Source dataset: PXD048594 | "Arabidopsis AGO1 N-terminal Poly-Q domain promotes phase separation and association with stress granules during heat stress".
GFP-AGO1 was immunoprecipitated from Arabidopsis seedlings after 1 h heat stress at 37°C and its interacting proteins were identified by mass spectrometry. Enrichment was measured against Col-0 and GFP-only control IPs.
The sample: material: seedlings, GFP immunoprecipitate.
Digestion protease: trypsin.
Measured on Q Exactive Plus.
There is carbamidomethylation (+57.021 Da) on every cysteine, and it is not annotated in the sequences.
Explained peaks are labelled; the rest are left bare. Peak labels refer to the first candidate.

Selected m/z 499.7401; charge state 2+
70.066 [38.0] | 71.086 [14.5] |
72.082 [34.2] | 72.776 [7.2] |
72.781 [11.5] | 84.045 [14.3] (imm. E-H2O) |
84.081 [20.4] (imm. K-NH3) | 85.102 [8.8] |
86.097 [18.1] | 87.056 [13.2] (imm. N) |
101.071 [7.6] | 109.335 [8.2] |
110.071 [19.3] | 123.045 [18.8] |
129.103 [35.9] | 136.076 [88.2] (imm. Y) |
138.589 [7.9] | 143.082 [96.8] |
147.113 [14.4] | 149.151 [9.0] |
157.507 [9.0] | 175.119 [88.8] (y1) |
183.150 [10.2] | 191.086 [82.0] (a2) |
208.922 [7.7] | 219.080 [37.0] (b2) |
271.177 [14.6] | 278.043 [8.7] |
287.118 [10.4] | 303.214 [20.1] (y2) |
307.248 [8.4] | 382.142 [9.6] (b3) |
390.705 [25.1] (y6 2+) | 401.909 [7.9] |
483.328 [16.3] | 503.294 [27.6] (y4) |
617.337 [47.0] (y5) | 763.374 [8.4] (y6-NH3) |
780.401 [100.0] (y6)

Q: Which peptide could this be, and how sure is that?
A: SMYNAEKR
Posterior probability: 0.99
Alternative assignments: none close

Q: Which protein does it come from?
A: Small ribosomal subunit protein uS8z/uS8w (RPS15AA, P42798), residues 13 to 20 (other genes whose proteins hold it: 2).

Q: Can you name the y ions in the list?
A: y1, y2, y4, y5 and y6.

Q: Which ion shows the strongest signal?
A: m/z 780.401 is due to y6, that is, the last 6 residues (YNAEKR), charge 1+.